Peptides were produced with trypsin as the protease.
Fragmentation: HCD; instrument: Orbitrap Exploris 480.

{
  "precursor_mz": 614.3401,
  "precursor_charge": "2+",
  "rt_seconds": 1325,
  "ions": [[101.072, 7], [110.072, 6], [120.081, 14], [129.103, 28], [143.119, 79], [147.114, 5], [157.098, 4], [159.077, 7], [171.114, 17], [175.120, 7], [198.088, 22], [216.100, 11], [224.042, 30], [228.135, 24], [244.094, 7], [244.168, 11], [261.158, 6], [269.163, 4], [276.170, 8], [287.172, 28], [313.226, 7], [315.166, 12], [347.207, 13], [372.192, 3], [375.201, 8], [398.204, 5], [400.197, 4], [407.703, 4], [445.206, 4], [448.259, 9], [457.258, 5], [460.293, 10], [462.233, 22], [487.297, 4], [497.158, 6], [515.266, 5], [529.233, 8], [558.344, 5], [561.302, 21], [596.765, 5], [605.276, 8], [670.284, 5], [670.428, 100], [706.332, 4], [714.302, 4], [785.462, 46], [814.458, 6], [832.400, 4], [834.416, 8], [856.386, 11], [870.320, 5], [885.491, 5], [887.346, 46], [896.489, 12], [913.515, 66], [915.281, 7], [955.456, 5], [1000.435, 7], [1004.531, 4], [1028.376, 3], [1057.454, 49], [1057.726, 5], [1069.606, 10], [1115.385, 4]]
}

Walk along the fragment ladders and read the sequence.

For the precursor at m/z 614.3401 in charge state 2+, the neutral mass is 1226.666 Da.

Reading from the C-terminal end, the y series starts at water plus a proton (19.018):
y1 175.120: +156.102 = R
y2 276.170: +101.050 = T
y3 347.207: +71.037 = A
y4 460.293: +113.086 = L/I
y6 670.428: +210.135 = tentatively L/I + P, order unknown
y7 785.462: +115.034 = D
y8 913.515: +128.053 = Q
y 1069.606: +156.091 = tentatively R, or G + V, order unknown
The whole peptide (MH+) lies 158.07 above the last y ion, matching tentatively A + S, or G + T, order unknown

b series, N-terminal residue first, counted from a proton (1.007):
b2 159.077: +158.070 = tentatively A + S, or G + T, order unknown
b3 216.100: +57.023 = G
b4 315.166: +99.066 = V

The steps fix {158.070}GVQD{210.135}LATR, where a mass stands for residues that they leave open. Leu and Ile weigh the same, so both are written L.

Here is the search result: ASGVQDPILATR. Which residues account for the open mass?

158.070: AS, 158.069 by calculation
210.135: PI, 210.137 by calculation
Total: 1226.662 Da calculated, 1226.666 Da from the precursor.

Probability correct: 99%
Peak identities: y1 175.120 | y2 276.170 | y3 347.207 | y4 460.293 | y6 670.428 | y7 785.462 | y8 913.515 | y8++ 457.258 | y10 1069.606 | b2 159.077 | b3 216.100 | b4 315.166 | y8-NH3 896.489 | y8-H2O++ 448.259 | b3-H2O 198.088 | a4 287.172 | internal SGVQ 372.192 | imm. Q 101.072